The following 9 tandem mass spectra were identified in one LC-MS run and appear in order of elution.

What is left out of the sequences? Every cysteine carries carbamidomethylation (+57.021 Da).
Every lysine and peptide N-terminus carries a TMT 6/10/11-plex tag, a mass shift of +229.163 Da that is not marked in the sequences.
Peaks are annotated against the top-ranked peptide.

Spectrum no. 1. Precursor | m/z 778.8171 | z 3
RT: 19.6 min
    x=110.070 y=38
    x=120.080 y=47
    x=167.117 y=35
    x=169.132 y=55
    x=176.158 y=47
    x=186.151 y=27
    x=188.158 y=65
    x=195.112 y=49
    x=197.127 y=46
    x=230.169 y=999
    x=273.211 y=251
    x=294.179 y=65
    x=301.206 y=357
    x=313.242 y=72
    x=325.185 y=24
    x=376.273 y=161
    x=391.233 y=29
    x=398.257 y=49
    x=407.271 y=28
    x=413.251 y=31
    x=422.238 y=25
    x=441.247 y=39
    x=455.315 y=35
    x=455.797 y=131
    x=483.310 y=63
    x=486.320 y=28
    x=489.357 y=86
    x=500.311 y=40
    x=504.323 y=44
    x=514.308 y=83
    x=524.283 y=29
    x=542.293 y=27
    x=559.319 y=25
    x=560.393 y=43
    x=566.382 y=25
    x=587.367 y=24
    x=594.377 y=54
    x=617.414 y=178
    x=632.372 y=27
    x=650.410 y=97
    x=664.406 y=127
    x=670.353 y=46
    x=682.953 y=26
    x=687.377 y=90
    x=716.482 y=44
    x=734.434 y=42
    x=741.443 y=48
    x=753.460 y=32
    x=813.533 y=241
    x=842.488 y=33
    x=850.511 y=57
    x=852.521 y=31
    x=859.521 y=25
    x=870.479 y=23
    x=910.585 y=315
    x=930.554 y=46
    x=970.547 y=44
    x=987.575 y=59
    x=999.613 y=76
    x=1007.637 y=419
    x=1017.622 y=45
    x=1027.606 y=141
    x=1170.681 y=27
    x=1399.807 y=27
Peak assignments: y1 +K = 376.27, y2 +L = 489.36, y3 +A = 560.39, y4 +G = 617.41, y5 +V = 716.48, y6 +P = 813.53, y6^2 = 407.27, y7 +P = 910.59, y7^2 = 455.80, y8 +P = 1007.64, y8^2 = 504.32, y9^2 +K = 682.95, y15^2 = 1017.62, b1 +A = 301.21, b2 +P = 398.26, b4 +PV = 594.38, b5 +F = 741.44, b6 +T = 842.49, b7 +Q = 970.55, b8^2 +K = 664.41, b12^2 = 859.52, b12-H2O^2 = 850.51, a1 = 273.21, a4 = 566.38, int. PP-CO = 167.12, int. PV-CO = 169.13, int. PP = 195.11, int. PV = 197.13, int. PPV = 294.18, int. PVGA = 325.19, int. PPPV = 391.23, int. PPVGA = 422.24, int. PPVF = 441.25, int. KP = 455.32, int. QK = 486.32, int. PPVFT = 542.29, int. TQK = 587.37, int. PPVFTQ = 670.35, int. FTQK = 734.43, int. PVFTQK = 930.55, imm(F) = 120.08, tag ion = 230.17
Ranking:
- APPVFTQKPPPVGALK (0.99)
Modifications: only the fixed ones

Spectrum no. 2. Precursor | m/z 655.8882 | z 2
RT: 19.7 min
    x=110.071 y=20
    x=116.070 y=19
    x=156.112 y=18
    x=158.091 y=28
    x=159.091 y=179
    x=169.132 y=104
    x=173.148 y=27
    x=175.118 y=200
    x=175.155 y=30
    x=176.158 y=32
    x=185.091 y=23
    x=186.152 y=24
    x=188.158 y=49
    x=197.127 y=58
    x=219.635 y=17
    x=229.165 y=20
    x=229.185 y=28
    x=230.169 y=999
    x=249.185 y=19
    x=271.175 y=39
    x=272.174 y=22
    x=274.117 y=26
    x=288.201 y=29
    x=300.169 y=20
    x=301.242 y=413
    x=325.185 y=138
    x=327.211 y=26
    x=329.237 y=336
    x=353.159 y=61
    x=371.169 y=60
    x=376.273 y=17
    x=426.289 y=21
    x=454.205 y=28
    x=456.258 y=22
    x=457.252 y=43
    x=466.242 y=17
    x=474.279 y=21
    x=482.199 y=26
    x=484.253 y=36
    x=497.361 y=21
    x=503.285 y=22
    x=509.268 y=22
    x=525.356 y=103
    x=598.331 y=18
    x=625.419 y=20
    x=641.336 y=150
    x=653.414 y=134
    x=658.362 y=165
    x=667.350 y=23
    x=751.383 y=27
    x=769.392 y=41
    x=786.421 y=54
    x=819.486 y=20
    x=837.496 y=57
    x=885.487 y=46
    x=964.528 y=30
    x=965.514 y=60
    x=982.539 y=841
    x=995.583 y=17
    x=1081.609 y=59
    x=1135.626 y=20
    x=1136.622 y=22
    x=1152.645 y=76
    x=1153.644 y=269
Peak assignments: y1 +R = 175.12, y2 +L = 288.20, y3 +W = 474.28, y5 +PS = 658.36, y6 +Q = 786.42, y7 +V = 885.49, y8 +P = 982.54, b1 +V = 329.24, b2 +P = 426.29, b3 +V = 525.36, b4 +Q = 653.41, b6 +PS = 837.50, y1-NH3 = 158.09, y2-NH3 = 271.18, y3-NH3 = 457.25, y5-NH3 = 641.34, y6-NH3 = 769.39, y8-H2O = 964.53, y8-NH3 = 965.51, b6-H2O = 819.49, a1 = 301.24, a3 = 497.36, a4 = 625.42, int. PV-CO = 169.13, int. PS = 185.09, int. PV = 197.13, int. WL-CO = 272.17, int. SW = 274.12, int. WL = 300.17, int. PVQ = 325.19, int. PSW-H2O = 353.16, int. PSW = 371.17, int. PSWL = 484.25, int. PVQPS = 509.27, imm(W) = 159.09, tag ion = 230.17
Ranking:
- VPVQPSWLR (0.99)
Modifications: only the fixed ones

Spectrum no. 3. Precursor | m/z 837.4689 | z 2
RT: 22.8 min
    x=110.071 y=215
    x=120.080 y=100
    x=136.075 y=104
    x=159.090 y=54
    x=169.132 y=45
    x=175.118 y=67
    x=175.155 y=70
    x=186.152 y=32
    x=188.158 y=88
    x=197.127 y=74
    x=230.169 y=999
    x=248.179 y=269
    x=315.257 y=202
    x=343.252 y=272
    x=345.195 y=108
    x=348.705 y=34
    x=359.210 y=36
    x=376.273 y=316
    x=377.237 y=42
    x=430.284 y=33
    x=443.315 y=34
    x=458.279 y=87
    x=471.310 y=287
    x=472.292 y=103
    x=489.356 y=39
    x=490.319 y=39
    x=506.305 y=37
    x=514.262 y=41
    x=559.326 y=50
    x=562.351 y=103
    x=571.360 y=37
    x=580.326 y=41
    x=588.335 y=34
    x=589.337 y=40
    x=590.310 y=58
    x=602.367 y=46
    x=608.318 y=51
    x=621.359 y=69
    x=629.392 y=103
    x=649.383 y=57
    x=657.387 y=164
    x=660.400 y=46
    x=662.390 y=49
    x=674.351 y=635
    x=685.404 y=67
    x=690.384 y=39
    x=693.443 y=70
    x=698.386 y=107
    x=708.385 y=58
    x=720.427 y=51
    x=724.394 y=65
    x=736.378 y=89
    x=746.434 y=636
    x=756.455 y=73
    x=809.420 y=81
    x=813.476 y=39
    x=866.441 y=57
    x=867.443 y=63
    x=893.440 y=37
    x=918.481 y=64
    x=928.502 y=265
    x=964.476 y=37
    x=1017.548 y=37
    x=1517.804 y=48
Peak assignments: y1 +K = 376.27, y2 +W = 562.35, y3 +S = 649.38, y4 +P = 746.43, y6 +GD = 918.48, y7 +V = 1017.55, b1 +I = 343.25, b2 +Q = 471.31, b3 +W = 657.39, b4 +V = 756.46, b5 +G = 813.48, b6 +D = 928.50, a1 = 315.26, a2 = 443.32, a3 = 629.39, imm(W) = 159.09, tag ion = 230.17
Ranking:
- IQWVGDPSWK (0.99)
Modifications: only the fixed ones

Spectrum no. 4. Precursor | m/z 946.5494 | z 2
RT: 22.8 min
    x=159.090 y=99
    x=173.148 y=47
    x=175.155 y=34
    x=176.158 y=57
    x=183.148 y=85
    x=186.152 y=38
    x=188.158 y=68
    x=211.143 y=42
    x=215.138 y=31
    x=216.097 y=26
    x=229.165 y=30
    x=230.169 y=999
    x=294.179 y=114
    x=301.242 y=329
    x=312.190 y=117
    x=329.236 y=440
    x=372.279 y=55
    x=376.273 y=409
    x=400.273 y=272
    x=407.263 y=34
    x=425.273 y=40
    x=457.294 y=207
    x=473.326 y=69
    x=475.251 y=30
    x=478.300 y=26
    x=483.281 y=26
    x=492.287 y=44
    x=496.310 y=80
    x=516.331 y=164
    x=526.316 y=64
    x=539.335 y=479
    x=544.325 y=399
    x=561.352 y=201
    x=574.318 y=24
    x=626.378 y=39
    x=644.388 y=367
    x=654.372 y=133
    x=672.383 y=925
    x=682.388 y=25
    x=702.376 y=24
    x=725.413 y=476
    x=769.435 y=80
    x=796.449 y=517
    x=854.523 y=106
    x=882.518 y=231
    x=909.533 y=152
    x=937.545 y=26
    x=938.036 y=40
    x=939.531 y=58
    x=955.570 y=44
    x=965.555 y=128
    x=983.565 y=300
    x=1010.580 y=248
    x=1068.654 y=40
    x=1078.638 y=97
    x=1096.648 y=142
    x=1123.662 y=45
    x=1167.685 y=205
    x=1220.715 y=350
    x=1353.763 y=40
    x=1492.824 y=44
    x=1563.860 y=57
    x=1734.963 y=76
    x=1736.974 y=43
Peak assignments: y1 +K = 376.27, y2 +Y = 539.34, y3 +W = 725.41, y4 +A = 796.45, y5 +I = 909.53, y6 +T = 1010.58, y7 +I = 1123.66, y8 +P = 1220.72, y11 +GSQ = 1492.82, y12 +A = 1563.86, b1 +V = 329.24, b2 +A = 400.27, b3 +G = 457.29, b4 +S = 544.33, b5 +Q = 672.38, b6 +P = 769.44, b7 +I = 882.52, b8 +T = 983.57, b9 +I = 1096.65, b10 +A = 1167.69, b11 +W = 1353.76, b4-H2O = 526.32, b5-H2O = 654.37, b8-H2O = 965.56, b9-H2O = 1078.64, a1 = 301.24, a2 = 372.28, a4 = 516.33, a5 = 644.39, a7 = 854.52, a8 = 955.57, a9 = 1068.65, precursor-H2O^2 = 937.55, precursor-NH3^2 = 938.04, int. PI-CO = 183.15, int. PI = 211.14, int. IT = 215.14, int. SQ = 216.10, int. PIT-H2O = 294.18, int. PIT = 312.19, int. PITI = 425.27, int. PITIA = 496.31, int. PITIAW = 682.39, imm(W) = 159.09, tag ion = 230.17
Ranking:
- VAGSQPITIAWYK (0.99)
Modifications: only the fixed ones

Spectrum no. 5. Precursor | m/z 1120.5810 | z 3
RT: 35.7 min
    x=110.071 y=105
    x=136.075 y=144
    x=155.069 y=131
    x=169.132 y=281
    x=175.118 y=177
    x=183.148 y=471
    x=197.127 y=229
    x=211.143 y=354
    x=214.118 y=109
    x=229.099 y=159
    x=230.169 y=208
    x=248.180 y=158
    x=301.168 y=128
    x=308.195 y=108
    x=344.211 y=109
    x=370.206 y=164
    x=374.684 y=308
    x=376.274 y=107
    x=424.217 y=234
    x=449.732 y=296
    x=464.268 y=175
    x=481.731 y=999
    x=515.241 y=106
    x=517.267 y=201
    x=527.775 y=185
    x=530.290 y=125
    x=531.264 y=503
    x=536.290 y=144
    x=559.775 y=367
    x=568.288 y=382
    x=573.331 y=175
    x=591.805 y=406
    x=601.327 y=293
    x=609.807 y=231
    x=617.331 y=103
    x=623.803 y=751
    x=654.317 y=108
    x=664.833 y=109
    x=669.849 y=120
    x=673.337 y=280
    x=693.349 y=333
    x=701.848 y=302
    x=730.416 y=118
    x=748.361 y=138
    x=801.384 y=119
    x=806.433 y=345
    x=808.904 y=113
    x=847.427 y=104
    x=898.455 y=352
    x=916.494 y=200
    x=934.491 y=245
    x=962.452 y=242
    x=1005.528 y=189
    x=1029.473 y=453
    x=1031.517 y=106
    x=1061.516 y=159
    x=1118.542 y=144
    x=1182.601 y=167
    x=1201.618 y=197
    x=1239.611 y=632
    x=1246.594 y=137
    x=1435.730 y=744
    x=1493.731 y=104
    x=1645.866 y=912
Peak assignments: y1 +R = 175.12, y6 = 654.32, y7 +F = 801.38, y9 +PM = 1029.47, y9^2 = 515.24, y11 +PL = 1239.61, y12^2 +V = 669.85, y13 +P = 1435.73, y15 +PI = 1645.87, b2 +YA = 464.27, b3 +H = 601.33, b3^2 = 301.17, b4 +M[Oxidation] = 748.36, b4^2 = 374.68, b5 +V = 847.43, b5^2 = 424.22, b6 +D = 962.45, b6^2 = 481.73, b7 +V = 1061.52, b7^2 = 531.26, b8 +G = 1118.54, b8^2 = 559.78, b9 +Q = 1246.59, b9^2 = 623.80, b10^2 +V = 673.34, b11^2 +G = 701.85, b6-CH4SO = 898.46, b9-CH4SO = 1182.60, a3 = 573.33, int. VP-CO = 169.13, int. PI-CO = 183.15, int. VP = 197.13, int. PI = 211.14, int. VN = 214.12, int. PM = 229.10, int. PIP = 308.20, int. VGVN = 370.21, imm(H) = 110.07, imm(Y) = 136.08, tag ion = 230.17
Ranking:
- YAHM[Oxidation]VDVGQVGVNVPIPVPLPMFSFTGSR (0.99)
Modifications: oxidation on M4

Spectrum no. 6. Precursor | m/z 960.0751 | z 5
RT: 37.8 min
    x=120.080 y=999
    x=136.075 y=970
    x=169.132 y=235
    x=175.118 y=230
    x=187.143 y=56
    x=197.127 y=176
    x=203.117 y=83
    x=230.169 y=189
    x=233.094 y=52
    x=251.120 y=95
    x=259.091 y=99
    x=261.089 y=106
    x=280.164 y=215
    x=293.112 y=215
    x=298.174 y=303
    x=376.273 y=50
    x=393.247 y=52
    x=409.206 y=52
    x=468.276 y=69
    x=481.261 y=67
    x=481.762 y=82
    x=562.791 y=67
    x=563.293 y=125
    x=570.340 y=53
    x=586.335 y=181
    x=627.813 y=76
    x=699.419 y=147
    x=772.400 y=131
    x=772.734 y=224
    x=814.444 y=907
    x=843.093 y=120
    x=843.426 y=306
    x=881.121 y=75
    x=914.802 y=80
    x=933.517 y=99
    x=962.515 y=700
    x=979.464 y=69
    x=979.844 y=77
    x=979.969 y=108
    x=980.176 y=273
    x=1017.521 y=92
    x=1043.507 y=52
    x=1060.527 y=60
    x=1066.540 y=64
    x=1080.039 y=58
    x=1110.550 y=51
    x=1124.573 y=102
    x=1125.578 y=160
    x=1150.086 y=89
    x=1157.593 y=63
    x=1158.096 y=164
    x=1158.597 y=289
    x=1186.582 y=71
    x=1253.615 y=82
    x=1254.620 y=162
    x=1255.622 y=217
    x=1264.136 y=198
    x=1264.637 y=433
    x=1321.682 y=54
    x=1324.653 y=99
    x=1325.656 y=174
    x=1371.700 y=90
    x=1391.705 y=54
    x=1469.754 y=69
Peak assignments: y1 +R = 175.12, y3 +HR = 468.28, y9 = 1158.60, y17^2 = 1157.59, b3 +LNE = 586.34, b4 +I = 699.42, b5 +D = 814.44, b7 +FY = 1124.57, b8 +E = 1253.62, b9 +A = 1324.65, y19-H2O^2 = 1254.62, int. PVT-H2O = 280.16, int. PVT = 298.17, int. PDK = 570.34, imm(F) = 120.08, imm(Y) = 136.08, tag ion = 230.17, y17^2 M+1 = 1158.10
Ranking:
- LNEIDFYEAFMEEPVTIPDKPNSEEEIVSFVEEHRR (0.90)
Modifications: only the fixed ones

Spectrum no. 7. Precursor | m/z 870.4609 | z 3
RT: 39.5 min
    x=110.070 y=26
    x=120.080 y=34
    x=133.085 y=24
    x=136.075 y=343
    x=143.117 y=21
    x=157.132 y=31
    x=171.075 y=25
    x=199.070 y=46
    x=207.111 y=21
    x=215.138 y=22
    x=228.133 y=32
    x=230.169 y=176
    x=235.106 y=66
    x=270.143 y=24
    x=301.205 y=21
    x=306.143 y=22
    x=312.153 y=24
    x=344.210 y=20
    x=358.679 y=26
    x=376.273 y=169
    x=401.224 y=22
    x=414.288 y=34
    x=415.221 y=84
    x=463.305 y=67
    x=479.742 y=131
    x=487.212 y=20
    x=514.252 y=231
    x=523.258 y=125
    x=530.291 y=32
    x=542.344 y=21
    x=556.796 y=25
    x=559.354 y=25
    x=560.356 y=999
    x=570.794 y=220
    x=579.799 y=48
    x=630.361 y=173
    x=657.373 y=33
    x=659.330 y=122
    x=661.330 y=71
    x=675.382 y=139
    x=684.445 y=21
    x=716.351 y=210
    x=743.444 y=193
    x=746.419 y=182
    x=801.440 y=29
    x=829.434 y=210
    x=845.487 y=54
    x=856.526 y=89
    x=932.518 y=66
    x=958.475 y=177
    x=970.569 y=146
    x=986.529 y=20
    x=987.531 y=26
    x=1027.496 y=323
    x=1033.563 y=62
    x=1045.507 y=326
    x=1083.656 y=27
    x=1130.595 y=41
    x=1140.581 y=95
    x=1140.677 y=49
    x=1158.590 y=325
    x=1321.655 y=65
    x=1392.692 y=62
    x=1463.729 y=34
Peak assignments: y1 +K = 376.27, y2 +S = 463.31, y3 +P = 560.36, y4 +D = 675.38, y5 +A = 746.42, y6 +V = 845.49, y7 +S = 932.52, y8 +T = 1033.56, b1 +N = 344.21, b2 +W = 530.29, b3 +E = 659.33, b4 +G = 716.35, b5 +L = 829.43, b6 +E = 958.48, b7 +S = 1045.51, b8 +L = 1158.59, b9 +Y = 1321.66, b10 +A = 1392.69, b11 +A = 1463.73, y3-H2O = 542.34, y4-H2O = 657.37, b7-H2O = 1027.50, b8-H2O = 1140.58, a5 = 801.44, a8 = 1130.60, int. YA-CO = 207.11, int. LT = 215.14, int. YA = 235.11, int. YAA = 306.14, imm(Y) = 136.08, tag ion = 230.17
Ranking:
- NWEGLESLYAALTSVADPSK (0.99)
Modifications: only the fixed ones

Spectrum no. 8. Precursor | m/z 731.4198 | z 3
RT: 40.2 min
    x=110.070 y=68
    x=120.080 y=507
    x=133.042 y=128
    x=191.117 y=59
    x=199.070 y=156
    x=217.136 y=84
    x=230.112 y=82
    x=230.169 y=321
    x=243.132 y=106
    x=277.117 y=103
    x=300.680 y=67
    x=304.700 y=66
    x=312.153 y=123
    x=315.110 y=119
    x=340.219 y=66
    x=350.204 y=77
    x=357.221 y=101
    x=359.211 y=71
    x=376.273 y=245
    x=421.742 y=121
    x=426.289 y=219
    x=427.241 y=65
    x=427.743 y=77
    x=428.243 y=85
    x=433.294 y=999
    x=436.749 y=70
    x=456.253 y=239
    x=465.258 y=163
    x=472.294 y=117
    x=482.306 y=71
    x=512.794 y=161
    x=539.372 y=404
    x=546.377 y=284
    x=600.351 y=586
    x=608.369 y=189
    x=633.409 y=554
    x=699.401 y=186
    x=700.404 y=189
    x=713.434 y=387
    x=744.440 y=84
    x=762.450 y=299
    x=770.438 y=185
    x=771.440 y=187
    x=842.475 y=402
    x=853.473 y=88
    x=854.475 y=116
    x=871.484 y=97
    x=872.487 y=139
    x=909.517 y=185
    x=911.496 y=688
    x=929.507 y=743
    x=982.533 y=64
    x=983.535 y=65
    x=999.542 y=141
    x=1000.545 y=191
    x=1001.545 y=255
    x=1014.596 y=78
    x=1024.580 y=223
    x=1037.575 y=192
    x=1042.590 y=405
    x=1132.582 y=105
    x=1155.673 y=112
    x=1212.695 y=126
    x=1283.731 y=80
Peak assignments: y1 +K = 376.27, y2 +G = 433.29, y3 +L = 546.38, y4 +S = 633.41, y5 +E = 762.45, y6 +F = 909.52, y8 +GA = 1037.58, b1 +E = 359.21, b2 +L = 472.29, b3 +Q = 600.35, b4 +L = 713.43, b5 +E = 842.48, b6 +S = 929.51, b7 +L = 1042.59, b8 +L = 1155.67, b9 +G = 1212.70, b10 +A = 1283.73, y5-H2O = 744.44, b6-H2O = 911.50, b7-H2O = 1024.58, a7 = 1014.60, int. LE = 243.13, int. FE = 277.12, imm(F) = 120.08, tag ion = 230.17
Ranking:
- ELQLESLLGAFESLGK (0.99)
Modifications: only the fixed ones

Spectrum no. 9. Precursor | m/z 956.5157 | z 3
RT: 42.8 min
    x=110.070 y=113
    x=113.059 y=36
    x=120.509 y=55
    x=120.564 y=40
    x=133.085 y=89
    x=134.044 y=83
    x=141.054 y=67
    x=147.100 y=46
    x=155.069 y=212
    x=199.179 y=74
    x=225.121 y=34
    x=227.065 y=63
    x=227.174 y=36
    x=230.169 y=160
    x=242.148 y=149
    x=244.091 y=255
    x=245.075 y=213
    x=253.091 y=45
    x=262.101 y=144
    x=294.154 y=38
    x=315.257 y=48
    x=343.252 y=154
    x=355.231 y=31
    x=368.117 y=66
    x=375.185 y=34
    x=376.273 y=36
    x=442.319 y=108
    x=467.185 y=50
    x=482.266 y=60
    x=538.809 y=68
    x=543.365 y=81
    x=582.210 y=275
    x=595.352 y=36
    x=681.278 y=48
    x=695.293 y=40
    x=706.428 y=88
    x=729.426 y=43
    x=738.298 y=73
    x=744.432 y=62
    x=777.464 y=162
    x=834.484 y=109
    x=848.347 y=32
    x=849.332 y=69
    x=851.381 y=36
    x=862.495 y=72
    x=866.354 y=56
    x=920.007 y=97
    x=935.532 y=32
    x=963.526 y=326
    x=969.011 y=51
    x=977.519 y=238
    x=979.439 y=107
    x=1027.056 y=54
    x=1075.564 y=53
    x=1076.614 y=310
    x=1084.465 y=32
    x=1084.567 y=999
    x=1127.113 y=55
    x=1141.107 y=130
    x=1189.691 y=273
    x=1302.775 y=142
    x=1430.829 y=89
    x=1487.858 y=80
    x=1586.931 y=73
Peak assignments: y1 +D = 134.04, y2 +Q = 262.10, y3 +L = 375.19, b1 +I = 343.25, b2 +V = 442.32, b3 +T = 543.37, b4 +Y = 706.43, b5 +A = 777.46, b6 +G = 834.48, b7 +E = 963.53, b8 +L = 1076.61, b9 +L = 1189.69, b10 +L = 1302.78, b11 +Q = 1430.83, b12 +G = 1487.86, b13 +V = 1586.93, b14^2 +H = 862.50, b15^2 +D = 920.01, b16^2 +D = 977.52, b17^2 +V = 1027.06, b18^2 +D = 1084.57, b19^2 +I = 1141.11, y2-H2O = 244.09, y2-NH3 = 245.08, b16-NH3^2 = 969.01, b18-H2O^2 = 1075.56, a1 = 315.26, a7 = 935.53, int. LL-CO = 199.18, int. LL = 227.17, int. LQ = 242.15, int. HD = 253.09, int. GVH = 294.15, int. LLQ = 355.23, int. HDD = 368.12, int. VHDD = 467.19, imm(H) = 110.07, tag ion = 230.17
Ranking:
- IVTYAGELLLQGVHDDVDIVLLQD (0.99)
Modifications: only the fixed ones

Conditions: The proteins were cleaved with trypsin. The fragments were produced by HCD.